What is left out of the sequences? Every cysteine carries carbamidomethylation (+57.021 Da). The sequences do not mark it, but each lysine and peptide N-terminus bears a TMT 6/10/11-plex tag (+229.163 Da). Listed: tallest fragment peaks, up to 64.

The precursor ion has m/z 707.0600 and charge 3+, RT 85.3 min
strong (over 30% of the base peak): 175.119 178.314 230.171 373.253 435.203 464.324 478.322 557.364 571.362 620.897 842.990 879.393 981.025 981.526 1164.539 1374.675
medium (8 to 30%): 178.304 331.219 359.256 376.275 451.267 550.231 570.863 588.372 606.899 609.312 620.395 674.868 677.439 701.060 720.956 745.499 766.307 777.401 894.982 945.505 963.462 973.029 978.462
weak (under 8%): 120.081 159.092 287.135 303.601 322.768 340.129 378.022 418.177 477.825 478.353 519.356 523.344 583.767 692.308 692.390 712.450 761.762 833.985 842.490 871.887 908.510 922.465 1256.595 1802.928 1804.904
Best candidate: TGKPIWVISEDMER
Confidence: 99%
Competing matches: none found
Calculated mass: 2118.1549 Da | Mass error: +1.5 ppm | Bonds covered: 11 of 13 | Order not fixed by the main ion series: G2-K3, P4-I5
Labelled peaks: 571.362 (b6^2); 842.990 (b11^2); 620.897 (b7^2); 478.322 (b5^2); 435.203 (y3); 1374.675 (y11); 230.171 (tag ion); 373.253 (b3^2); 175.119 (y1); 879.393 (y7); 1164.539 (y9); 677.439 (b8^2); 978.462 (y8); 894.982 (y13^2); 766.307 (y6); 720.956 (b9^2); 550.231 (y4); 331.219 (b1); 973.029 (b13^2); 745.499 (b3); 701.060 (precursor-H2O^3); 833.985 (b11-H2O^2); 287.135 (y2-NH3); 159.092 (imm(W)); 908.510 (b12^2); 418.177 (y3-NH3)

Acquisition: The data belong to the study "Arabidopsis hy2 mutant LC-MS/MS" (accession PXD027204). Origin (species): Arabidopsis thaliana. Conditions of this sample: strain: Col-4; material: seedlings; genotype: wild type; medium: half-strength Murashige and Skoog, 1% sucrose, agar; fraction: 5. Protease: trypsin. Data were collected with HCD fragmentation on Orbitrap Fusion Lumos.